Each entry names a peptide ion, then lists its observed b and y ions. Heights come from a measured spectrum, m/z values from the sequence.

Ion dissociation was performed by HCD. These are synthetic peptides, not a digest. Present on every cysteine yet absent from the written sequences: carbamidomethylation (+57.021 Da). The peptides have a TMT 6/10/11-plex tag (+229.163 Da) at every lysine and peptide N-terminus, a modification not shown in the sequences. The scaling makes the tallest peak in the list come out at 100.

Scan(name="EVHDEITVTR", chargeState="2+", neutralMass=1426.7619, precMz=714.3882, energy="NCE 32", peakList=[(175.119,54,"y1"),(276.167,5,"y2"),(359.213,61,"b1"),(375.235,10,"y3"),(420.208,37,"b5++"),(458.281,38,"b2"),(476.283,7,"y4"),(476.750,20,"b6++"),(527.274,27,"b7++"),(589.367,28,"y5"),(595.340,21,"b3"),(710.367,89,"b4"),(718.409,100,"y6"),(833.436,36,"y7"),(839.410,38,"b5"),(952.494,24,"b6"),(970.495,71,"y8"),(1053.541,19,"b7"),(1069.564,65,"y9"),(1152.610,12,"b8"),(1253.657,26,"b9")])

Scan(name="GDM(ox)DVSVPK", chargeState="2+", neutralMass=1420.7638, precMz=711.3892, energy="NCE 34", peakList=[(287.192,4,"b1"),(376.276,6,"y1"),(402.219,22,"b2"),(473.328,100,"y2"),(572.397,8,"y3"),(659.429,12,"y4"),(664.281,12,"b4"),(758.497,20,"y5"),(763.349,3,"b5"),(850.381,9,"b6"),(873.524,5,"y6"),(949.450,10,"b7"),(1020.560,2,"y7")])

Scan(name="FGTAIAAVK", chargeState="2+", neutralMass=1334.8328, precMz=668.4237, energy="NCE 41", peakList=[(376.276,82,"y1"),(377.239,36,"b1"),(434.260,28,"b2"),(475.344,46,"y2"),(535.308,58,"b3"),(546.381,48,"y3"),(606.345,100,"b4"),(617.418,61,"y4"),(719.429,71,"b5"),(730.502,24,"y5"),(790.466,76,"b6"),(801.540,17,"y6"),(861.503,63,"b7"),(902.587,8,"y7"),(959.609,22,"y8"),(960.572,24,"b8")])

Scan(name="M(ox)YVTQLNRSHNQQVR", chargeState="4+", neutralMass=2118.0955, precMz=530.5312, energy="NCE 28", peakList=[(175.119,17,"y1"),(377.206,17,"b1"),(494.262,17,"y12+++"),(540.269,67,"b2"),(569.795,33,"y9++"),(626.339,67,"b8++"),(639.337,17,"b3"),(690.366,50,"y11++"),(740.890,100,"y12++")])

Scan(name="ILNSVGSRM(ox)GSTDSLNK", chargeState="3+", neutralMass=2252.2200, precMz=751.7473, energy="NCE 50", peakList=[(343.254,100,"b1"),(376.276,51,"y1"),(456.338,51,"b2"),(490.319,39,"y2"),(570.381,70,"b3"),(603.403,15,"y3"),(657.413,61,"b4"),(690.435,28,"y4"),(756.482,20,"b5"),(805.462,13,"y5"),(813.503,19,"b6"),(900.535,15,"b7"),(906.509,6,"y6"),(993.541,3,"y7"),(1050.563,6,"y8")])

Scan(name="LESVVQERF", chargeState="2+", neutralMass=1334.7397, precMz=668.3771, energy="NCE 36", peakList=[(166.086,14,"y1"),(322.187,20,"y2"),(343.254,29,"b1"),(472.297,38,"b2"),(559.329,43,"b3"),(585.838,36,"b8++"),(658.397,100,"b4"),(678.357,11,"y5"),(757.466,65,"b5"),(777.425,9,"y6"),(864.457,48,"y7"),(885.524,39,"b6"),(993.500,48,"y8"),(1014.567,27,"b7")])

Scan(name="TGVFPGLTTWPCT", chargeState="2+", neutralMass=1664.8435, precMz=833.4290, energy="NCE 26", peakList=[(280.096,6,"y2"),(377.149,100,"y3"),(487.308,4,"b3"),(563.228,8,"y4"),(634.376,17,"b4"),(788.450,3,"b6"),(901.534,7,"b7"),(1002.582,5,"b8"),(1032.482,1,"y9"),(1103.630,14,"b9"),(1289.709,32,"b10")])

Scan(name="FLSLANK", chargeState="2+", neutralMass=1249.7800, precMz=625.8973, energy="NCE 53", peakList=[(376.276,27,"y1"),(377.239,100,"b1"),(490.319,51,"y2"),(561.356,13,"y3"),(577.355,40,"b3"),(674.440,2,"y4"),(690.439,7,"b4"),(761.472,5,"y5")])

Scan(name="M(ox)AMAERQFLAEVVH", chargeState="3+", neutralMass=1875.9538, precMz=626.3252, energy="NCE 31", peakList=[(156.077,100,"y1"),(255.145,15,"y2"),(354.214,2,"y3"),(468.236,2,"b6++"),(483.256,1,"y4"),(549.806,1,"y9++"),(554.293,1,"y5"),(605.799,2,"b8++"),(662.341,4,"b9++"),(697.860,6,"b10++"),(715.366,2,"y12++"),(750.885,1,"y13++"),(762.381,39,"b11++"),(811.915,32,"b12++"),(861.449,19,"b13++")])